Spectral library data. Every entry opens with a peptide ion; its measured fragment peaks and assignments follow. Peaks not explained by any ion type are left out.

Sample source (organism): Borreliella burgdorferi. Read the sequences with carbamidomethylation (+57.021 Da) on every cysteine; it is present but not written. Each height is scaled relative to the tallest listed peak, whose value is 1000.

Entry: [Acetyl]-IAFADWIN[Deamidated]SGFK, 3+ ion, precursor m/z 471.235
974.459 (517) b8
956.449 (121) b8-18
859.432 (256) b7
746.349 (1000) b6
728.337 (181) b6-18
666.351 (85) y6
560.284 (379) b5
553.267 (483) y5
542.273 (208) b5-18
535.256 (104) y5-18
438.240 (135) y4
294.182 (480) y2
147.113 (232) y1
130.086 (143) y1-17
129.102 (794) y1-18
120.081 (268) imm. F
Chance of being right: 0.99

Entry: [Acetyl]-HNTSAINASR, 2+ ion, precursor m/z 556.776
933.475 (818) y9
916.451 (99) y9-17
915.465 (63) y9-18
833.389 (14) b8-18
819.433 (539) y8
801.422 (60) y8-18
762.356 (17) b7-18
718.385 (207) y7
666.322 (22) b6
648.311 (22) b6-18
631.353 (69) y6
560.316 (73) y5
553.237 (27) b5
547.772 (592) precursor-18^2
535.227 (21) b5-18
447.232 (57) y4
430.205 (33) y4-17
395.167 (24) b3
377.157 (16) b3-18
333.189 (20) y3
294.120 (266) b2
277.094 (50) b2-17
276.110 (55) b2-18
266.125 (52) a2
262.151 (16) y2
245.125 (29) y2-17
216.098 (21) NT internal
180.077 (35) b1
175.119 (80) y1
158.093 (36) y1-17
152.082 (1000) a1
87.055 (21) imm. N
86.097 (45) imm. L/I
Chance of being right: 0.99